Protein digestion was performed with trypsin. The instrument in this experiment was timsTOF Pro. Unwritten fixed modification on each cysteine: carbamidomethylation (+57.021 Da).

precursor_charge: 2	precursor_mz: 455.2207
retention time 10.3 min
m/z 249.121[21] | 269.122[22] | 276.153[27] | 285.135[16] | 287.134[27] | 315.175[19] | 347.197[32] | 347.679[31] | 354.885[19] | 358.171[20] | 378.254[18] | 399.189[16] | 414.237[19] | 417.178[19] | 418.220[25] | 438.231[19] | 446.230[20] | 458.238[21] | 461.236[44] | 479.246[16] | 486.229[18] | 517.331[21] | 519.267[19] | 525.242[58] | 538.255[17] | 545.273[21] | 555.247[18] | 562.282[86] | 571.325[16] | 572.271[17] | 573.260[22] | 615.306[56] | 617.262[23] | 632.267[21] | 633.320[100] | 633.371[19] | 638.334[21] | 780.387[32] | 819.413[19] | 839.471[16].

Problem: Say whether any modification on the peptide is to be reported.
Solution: No reportable modification.

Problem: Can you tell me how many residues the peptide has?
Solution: 8 residues long.

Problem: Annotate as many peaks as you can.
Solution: y2 276.153, y4 461.236, y5 562.282, y6 633.320, y7 780.387, y6-H2O 615.306, a2 249.121, internal-ATN-H2O 269.122, internal-ATN 287.134, internal-ATNA 358.171

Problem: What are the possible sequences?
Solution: EFATNAEK, confident, 99%

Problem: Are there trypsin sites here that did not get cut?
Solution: No.